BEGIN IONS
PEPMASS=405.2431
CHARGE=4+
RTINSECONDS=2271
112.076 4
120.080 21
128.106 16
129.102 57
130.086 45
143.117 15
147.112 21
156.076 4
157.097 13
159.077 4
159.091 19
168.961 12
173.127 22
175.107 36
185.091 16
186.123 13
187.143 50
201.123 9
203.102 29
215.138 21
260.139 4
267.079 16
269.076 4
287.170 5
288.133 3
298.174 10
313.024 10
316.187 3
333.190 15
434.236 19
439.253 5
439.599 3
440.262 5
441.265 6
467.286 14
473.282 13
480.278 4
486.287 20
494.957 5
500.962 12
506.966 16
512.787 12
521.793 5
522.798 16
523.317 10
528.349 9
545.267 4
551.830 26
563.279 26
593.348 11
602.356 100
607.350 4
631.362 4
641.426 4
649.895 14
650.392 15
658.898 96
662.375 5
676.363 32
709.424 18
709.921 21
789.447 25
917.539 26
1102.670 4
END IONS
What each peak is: 129.102 y1-H2O, 130.086 y1-NH3, 147.112 y1, 159.077 TG internal, 159.091 Imm-W, 173.127 a2, 175.107 TT-CO internal, 185.091 TT-H2O internal, 186.123 GK internal, 187.143 TL-CO internal, 201.123 b2, 203.102 TT internal, 215.138 TL internal, 260.139 TW-CO internal, 287.170 TGK internal, 288.133 TW internal, 298.174 TTL-H2O internal, 316.187 TTL internal, 333.190 y2, 434.236 y3, 439.599 y11+++, 473.282 y12+++, 506.966 y13+++, 523.317 y8++, 528.349 b10++, 545.267 y4-H2O, 551.830 y9++, 563.279 y4, 593.348 y10-H2O++, 602.356 y10++, 649.895 y11-H2O++, 650.392 y11-NH3++, 658.898 y11++, 676.363 y5, 709.424 y12++, 709.921 y12++ 13C, 789.447 y6, 917.539 y7
Sequence: VTTLTGKKIIETWK
Chance of being right: 0.99
Modifications: none; Theoretical neutral mass: 1616.9501 Da; Mass error: -4.2 ppm; Intensity explained: 79%; Bonds covered: 13 of 13; Source protein: Dual specificity protein phosphatase 19 (DUSP19, Q8WTR2); Location: 23-36; Protein's organism: Homo sapiens

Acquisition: The sample under study is from Homo sapiens. Proteolytic enzyme: trypsin. Fragmentation type: HCD.